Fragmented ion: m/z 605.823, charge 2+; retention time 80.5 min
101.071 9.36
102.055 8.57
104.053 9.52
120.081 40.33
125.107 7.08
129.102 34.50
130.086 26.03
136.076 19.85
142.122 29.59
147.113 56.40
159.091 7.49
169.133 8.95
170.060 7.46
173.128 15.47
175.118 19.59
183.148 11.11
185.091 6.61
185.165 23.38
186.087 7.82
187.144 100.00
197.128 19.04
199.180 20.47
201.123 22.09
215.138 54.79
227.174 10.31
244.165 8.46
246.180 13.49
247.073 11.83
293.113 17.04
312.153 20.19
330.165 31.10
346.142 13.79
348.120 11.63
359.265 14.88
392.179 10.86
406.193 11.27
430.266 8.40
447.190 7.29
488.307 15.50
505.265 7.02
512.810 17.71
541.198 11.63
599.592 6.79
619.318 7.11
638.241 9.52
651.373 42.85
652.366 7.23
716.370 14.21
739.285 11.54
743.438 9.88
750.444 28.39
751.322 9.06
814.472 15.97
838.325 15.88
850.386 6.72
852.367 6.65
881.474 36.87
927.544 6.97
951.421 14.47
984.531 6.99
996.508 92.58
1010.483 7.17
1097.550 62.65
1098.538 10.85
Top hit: ITDMVYELVK [firm, 99%]
Chemical formula: C55H91N11O17S | Theoretical neutral mass: 1209.6315 Da | Intensity explained: 62% | Bond coverage: 9 of 9 | Source protein: AB hydrolase-1 domain-containing protein (Mp_7g03670, A0AAF6BVU4) | Protein positions: 45-54 | Taxon: Marchantia polymorpha | Stretches of unproven order: none
Peak annotations:
101.071 9.36 = n/a
102.055 8.57 = Imm-E
104.053 9.52 = Imm-M
120.081 40.33 = n/a
125.107 7.08 = n/a
129.102 34.50 = y1-18
130.086 26.03 = y1-17
136.076 19.85 = Imm-Y
142.122 29.59 = n/a
147.113 56.40 = y1
159.091 7.49 = n/a
169.133 8.95 = n/a
170.060 7.46 = n/a
173.128 15.47 = n/a
175.118 19.59 = n/a
183.148 11.11 = n/a
185.091 6.61 = n/a
185.165 23.38 = n/a
186.087 7.82 = n/a
187.144 100.00 = a2
197.128 19.04 = b2-18
199.180 20.47 = n/a
201.123 22.09 = n/a
215.138 54.79 = b2
227.174 10.31 = n/a
244.165 8.46 = n/a
246.180 13.49 = y2
247.073 11.83 = internal-DM
293.113 17.04 = internal-YE
312.153 20.19 = b3-18
330.165 31.10 = b3
346.142 13.79 = internal-DMV
348.120 11.63 = internal-TDM
359.265 14.88 = y3
392.179 10.86 = internal-VYE
406.193 11.27 = n/a
430.266 8.40 = n/a
447.190 7.29 = internal-TDMV
488.307 15.50 = y4
505.265 7.02 = internal-VYEL
512.810 17.71 = n/a
541.198 11.63 = n/a
599.592 6.79 = n/a
619.318 7.11 = n/a
638.241 9.52 = n/a
651.373 42.85 = y5
652.366 7.23 = n/a
716.370 14.21 = n/a
739.285 11.54 = n/a
743.438 9.88 = n/a
750.444 28.39 = y6
751.322 9.06 = n/a
814.472 15.97 = n/a
838.325 15.88 = n/a
850.386 6.72 = n/a
852.367 6.65 = b7
881.474 36.87 = y7
927.544 6.97 = n/a
951.421 14.47 = n/a
984.531 6.99 = n/a
996.508 92.58 = y8
1010.483 7.17 = n/a
1097.550 62.65 = y9
1098.538 10.85 = n/a

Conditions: Sample organism: Marchantia polymorpha. Protease for the digest: trypsin. Note that the data were acquired on Q Exactive Plus with HCD fragmentation.